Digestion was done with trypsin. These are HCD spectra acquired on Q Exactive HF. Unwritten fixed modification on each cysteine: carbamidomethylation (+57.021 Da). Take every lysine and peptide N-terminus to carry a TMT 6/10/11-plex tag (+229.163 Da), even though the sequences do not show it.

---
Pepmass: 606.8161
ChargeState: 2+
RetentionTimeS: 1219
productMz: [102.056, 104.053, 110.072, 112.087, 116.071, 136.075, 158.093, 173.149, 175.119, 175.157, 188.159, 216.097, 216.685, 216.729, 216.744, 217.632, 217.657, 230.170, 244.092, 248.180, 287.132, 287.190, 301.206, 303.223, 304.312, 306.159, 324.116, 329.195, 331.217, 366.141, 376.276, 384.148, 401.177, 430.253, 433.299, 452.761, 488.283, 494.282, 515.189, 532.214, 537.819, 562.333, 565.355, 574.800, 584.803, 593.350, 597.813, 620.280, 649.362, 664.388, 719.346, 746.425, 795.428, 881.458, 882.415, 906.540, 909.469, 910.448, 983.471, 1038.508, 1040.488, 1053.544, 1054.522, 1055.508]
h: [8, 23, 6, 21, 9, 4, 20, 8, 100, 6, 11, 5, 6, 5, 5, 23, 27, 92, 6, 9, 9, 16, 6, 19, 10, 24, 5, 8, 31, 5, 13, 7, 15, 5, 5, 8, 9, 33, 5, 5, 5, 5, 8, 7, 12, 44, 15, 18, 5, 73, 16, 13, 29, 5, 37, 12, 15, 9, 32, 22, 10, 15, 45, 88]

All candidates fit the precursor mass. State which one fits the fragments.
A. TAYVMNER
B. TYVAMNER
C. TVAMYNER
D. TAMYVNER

Candidate B. Matches among the b and y ions: 7 for A, 11 for B, 6 for C and 6 for D.

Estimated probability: 99%
Fragment matches: 175.12 -> y(1), 620.28 -> y(5), 719.35 -> y(6), 882.42 -> y(7), 331.22 -> b(1), 494.28 -> b(2), 593.35 -> b(3), 664.39 -> b(4), 795.43 -> b(5), 909.47 -> b(6), 1038.51 -> b(7), 158.09 -> y(1)-NH3, 287.13 -> y(2)-NH3, 401.18 -> y(3)-NH3, 532.21 -> y(4)-NH3, 303.22 -> a(1), 565.36 -> a(3), 597.81 -> precursor-H2O++, 216.10 -> internal NE-CO, 244.09 -> internal NE, 102.06 -> imm. E, 104.05 -> imm. M, 112.09 -> imm. R-NH3, 136.08 -> imm. Y, 230.17 -> intact tag